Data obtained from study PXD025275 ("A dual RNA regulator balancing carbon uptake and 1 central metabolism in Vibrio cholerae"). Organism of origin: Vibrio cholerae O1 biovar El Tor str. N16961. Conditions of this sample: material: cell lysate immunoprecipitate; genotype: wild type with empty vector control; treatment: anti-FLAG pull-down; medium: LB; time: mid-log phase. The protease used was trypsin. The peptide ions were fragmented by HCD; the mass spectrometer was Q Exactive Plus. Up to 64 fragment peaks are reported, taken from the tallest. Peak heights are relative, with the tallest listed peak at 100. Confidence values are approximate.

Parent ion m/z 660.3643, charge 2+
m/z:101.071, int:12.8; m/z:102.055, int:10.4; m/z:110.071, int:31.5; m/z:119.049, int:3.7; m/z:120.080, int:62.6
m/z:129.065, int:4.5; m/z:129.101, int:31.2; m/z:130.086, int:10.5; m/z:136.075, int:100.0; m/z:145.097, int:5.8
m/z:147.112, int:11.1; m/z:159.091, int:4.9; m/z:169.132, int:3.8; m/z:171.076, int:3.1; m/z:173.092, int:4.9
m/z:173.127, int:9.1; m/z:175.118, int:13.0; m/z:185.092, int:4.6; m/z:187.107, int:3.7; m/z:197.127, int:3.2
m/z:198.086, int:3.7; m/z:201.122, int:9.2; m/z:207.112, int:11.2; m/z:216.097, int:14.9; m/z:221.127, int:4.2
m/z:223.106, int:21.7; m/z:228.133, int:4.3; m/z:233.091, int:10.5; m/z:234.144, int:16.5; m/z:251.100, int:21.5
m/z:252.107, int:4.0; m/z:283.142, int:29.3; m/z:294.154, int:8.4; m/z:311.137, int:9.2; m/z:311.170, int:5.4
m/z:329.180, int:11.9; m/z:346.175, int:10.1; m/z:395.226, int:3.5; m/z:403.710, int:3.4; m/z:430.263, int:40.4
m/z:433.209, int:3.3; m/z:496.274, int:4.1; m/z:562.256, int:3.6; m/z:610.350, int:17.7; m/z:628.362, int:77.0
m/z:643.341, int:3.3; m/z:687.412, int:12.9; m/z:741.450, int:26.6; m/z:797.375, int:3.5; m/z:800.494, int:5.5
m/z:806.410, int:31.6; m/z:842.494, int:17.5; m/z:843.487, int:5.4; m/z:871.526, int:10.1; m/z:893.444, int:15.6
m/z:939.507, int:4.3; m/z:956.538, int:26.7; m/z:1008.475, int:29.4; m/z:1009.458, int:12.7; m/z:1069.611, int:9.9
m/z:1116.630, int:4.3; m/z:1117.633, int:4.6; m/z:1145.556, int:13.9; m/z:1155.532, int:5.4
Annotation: 129.101 y1-H2O | 130.086 y1-NH3 | 136.075 imm. Y | 147.112 y1 | 169.132 internal PV-CO | 173.127 internal SL-CO | 187.107 internal VS | 197.127 internal PV | 198.086 internal NT-H2O | 201.122 internal SL | 216.097 internal NT | 223.106 a2 | 228.133 internal LN | 233.091 b2-H2O | 234.144 y2 | 251.100 b2 | 311.170 internal LNT-H2O | 329.180 internal LNT | 346.175 b3-H2O | 395.226 internal PTPV | 430.263 y4 | 562.256 b5-NH3 | 610.350 y6-H2O | 628.362 y6 | 741.450 y7 | 842.494 y8 | 939.507 y9-NH3 | 956.538 y9 | 1069.611 y10
Call: YSLNTLPTPVSK
Reliability: 50%
Other possibilities: YSINTLPTPVSK (prob. 50%)
Precursor neutral mass: 1318.714 Da